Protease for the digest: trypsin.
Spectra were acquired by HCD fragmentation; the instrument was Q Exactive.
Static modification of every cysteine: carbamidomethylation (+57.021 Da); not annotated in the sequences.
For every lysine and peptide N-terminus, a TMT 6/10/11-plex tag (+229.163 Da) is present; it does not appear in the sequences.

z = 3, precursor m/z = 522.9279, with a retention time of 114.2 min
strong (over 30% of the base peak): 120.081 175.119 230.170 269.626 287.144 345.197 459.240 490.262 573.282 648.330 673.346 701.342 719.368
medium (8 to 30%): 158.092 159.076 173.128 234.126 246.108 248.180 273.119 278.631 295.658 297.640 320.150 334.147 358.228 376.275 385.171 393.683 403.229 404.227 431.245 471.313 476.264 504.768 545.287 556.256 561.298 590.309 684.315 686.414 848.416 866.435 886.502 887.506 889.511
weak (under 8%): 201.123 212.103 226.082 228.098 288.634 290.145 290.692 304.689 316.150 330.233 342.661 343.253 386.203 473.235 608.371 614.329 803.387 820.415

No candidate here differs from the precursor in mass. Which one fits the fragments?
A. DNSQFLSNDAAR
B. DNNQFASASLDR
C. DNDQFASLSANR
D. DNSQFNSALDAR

Candidate B, DNNQFASASLDR. b and y ions that find a matching peak: 3 for A, 13 for B, 3 for C and 3 for D.

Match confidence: 0.99
Explained peaks: y1 (175.119), y2 (290.145), y3 (403.229), y4 (490.262), y5 (561.298), y6 (648.330), y7 (719.368), y8 (866.435), b1 (345.197), b2 (459.240), b3 (573.282), b4 (701.342), b5 (848.416), y1-NH3 (158.092), y2-NH3 (273.119), y3-NH3 (386.203), y4-NH3 (473.235), b3-NH3 (556.256), b4-NH3 (684.315), a2 (431.245), a3 (545.287), a4 (673.346), a5 (820.415), internal-AS (159.076), internal-SL-CO (173.128), internal-SL (201.123), internal-SAS-H2O (228.098), internal-SAS (246.108), internal-SLD (316.150), F immonium (120.081), tag ion (230.170)